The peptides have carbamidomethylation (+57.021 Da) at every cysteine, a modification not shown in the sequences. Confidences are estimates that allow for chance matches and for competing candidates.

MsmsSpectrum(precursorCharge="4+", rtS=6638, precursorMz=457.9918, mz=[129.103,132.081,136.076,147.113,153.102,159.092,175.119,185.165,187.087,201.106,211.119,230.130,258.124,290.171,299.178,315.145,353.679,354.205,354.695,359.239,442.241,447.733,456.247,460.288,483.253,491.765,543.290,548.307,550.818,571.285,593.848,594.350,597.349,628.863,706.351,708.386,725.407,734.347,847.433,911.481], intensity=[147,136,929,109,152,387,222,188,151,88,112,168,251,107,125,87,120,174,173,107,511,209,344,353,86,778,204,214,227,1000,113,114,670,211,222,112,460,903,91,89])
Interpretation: ARVDEYLAWQHTALR [0.99]
Formula: C82H125N25O23; Error: +0.0 ppm; Share of listed intensity explained: 84%; Bonds covered: 10 of 14; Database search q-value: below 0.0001; Observed mass: 1827.938 Da; Order not fixed by the main ion series: A1-D4, A13-L14
Annotation: Imm-Y = 136.076, Imm-W = 159.092, y1 = 175.119, b2-NH3 = 211.119, internal AW-CO = 230.130, internal AW = 258.124, y5-H2O 2+ = 290.171, y5 2+ = 299.178, internal WQ = 315.145, y6-H2O 2+ = 354.205, y6-NH3 2+ = 354.695, y3 = 359.239, b4 = 442.241, y7-NH3 2+ = 447.733, y7 2+ = 456.247, y4 = 460.288, y8-NH3 2+ = 483.253, y8 2+ = 491.765, a5 = 543.290, y9 2+ = 548.307, b5 = 571.285, y5 = 597.349, a6 = 706.351, y6-NH3 = 708.386, y6 = 725.407, b6 = 734.347, b7 = 847.433, y7 = 911.481

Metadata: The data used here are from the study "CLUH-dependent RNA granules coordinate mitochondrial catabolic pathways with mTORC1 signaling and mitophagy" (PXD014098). The sample derives from Mus musculus. Proteins extracted in 4% SDS, acetone precipitated, reduced/alkylated, LysC/trypsin digested, SDB-RPS StageTip desalted; Easy nLC 1000 with 50 cm C18 column, 240 min gradient, Q Exactive Plus DDA top10 HCD; MaxQuant LFQ. The sample: material: primary hepatocytes; genotype: liver-specific Cluh knockout. The proteins were cleaved with trypsin. The fragments were produced by HCD.